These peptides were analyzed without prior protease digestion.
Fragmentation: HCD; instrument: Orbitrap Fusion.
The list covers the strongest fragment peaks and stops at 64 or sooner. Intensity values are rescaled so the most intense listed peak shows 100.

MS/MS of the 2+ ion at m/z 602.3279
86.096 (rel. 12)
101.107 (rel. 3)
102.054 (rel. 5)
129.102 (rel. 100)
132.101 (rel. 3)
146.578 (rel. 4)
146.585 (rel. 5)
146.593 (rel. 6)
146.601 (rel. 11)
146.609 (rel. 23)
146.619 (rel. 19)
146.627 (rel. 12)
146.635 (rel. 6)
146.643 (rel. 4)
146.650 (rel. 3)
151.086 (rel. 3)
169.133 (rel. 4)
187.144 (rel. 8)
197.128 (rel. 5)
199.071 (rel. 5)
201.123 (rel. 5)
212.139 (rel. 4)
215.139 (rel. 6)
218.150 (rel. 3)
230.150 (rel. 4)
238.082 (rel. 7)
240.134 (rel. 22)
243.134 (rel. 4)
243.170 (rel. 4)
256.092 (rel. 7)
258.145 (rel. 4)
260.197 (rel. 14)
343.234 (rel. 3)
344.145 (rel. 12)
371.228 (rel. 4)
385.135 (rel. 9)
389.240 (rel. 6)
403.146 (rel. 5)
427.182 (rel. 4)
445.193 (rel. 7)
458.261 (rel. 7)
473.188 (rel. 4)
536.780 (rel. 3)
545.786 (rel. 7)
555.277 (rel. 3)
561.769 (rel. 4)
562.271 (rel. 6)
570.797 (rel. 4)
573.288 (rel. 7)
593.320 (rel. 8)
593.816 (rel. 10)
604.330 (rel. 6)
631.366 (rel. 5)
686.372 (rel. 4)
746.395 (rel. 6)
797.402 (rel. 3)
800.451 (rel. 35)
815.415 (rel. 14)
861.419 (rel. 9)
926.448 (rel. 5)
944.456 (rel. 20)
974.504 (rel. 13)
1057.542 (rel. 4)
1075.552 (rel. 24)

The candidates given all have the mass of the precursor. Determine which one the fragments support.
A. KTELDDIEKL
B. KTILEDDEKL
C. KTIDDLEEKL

Select C (KTIDDLEEKL). Matches among the b and y ions: 9 for A, 11 for B and 16 for C.

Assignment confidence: confident
Annotated peaks:
1075.552  y9+
944.456  b8+
815.415  b7+
260.197  y2+
974.504  y8+
86.096  L/I immonium
344.145  int(IDD)
593.816  prec-NH3++
861.419  y7+
593.320  prec-H2O++
573.288  b5+
458.261  b4+
445.193  int(TIDD)
389.240  y3+
746.395  y6+
102.054  E immonium
926.448  b8-H2O+
631.366  y5+
1057.542  y9-H2O+
686.372  b6+
230.150  b2+
243.170  y2-NH3+
212.139  b2-H2O+
371.228  y3-H2O+
473.188  int(DDLE)
536.780  b9++
343.234  b3+
101.107  a1+
555.277  b5-H2O+
797.402  b7-H2O+
132.101  y1+